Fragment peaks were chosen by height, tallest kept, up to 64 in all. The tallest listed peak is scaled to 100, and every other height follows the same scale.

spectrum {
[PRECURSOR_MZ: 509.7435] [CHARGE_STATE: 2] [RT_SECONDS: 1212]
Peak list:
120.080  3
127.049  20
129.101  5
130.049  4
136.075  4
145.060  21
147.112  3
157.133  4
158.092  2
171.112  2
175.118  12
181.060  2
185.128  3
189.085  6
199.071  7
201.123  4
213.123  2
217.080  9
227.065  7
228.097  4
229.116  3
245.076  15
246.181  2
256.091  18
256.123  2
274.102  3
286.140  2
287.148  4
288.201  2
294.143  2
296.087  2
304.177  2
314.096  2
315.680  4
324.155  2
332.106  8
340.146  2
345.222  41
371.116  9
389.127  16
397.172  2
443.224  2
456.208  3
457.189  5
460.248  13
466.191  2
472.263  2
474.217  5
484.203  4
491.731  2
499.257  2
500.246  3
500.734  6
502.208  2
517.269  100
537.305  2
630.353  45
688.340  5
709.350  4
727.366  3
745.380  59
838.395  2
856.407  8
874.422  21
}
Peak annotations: 175.118: y1 | 288.201: y2 | 345.222: y3 | 460.248: y4 | 517.269: y5 | 630.353: y6 | 315.680: y6(2+) | 745.380: y7 | 874.422: y8 | 145.060: b2 | 274.102: b3 | 389.127: b4 | 502.208: b5 | 158.092: y1-17 | 443.224: y4-17 | 499.257: y5-18 | 500.246: y5-17 | 727.366: y7-18 | 856.407: y8-18 | 127.049: b2-18 | 256.091: b3-18 | 371.116: b4-18 | 484.203: b5-18 | 474.217: a5 | 500.734: precursor-18(2+) | 171.112: internal LG | 189.085: internal SE-28 | 199.071: internal SE-18 | 201.123: internal DL-28 | 217.080: internal SE | 227.065: internal ED-18 | 229.116: internal DL | 245.076: internal ED | 286.140: internal DLG | 314.096: internal SED-18 | 332.106: internal SED
Plausible peptides:
  GSEDLGDGLR - very strong, 99%
Precursor error: -0.3 ppm; Explained intensity: 86%; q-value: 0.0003; Measured neutral mass: 1017.472 Da; Stretches of unproven order: G1-S2

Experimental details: Cleavage enzyme: trypsin. Mass spectrometer: Orbitrap Exploris 480. Fragmentation method: HCD.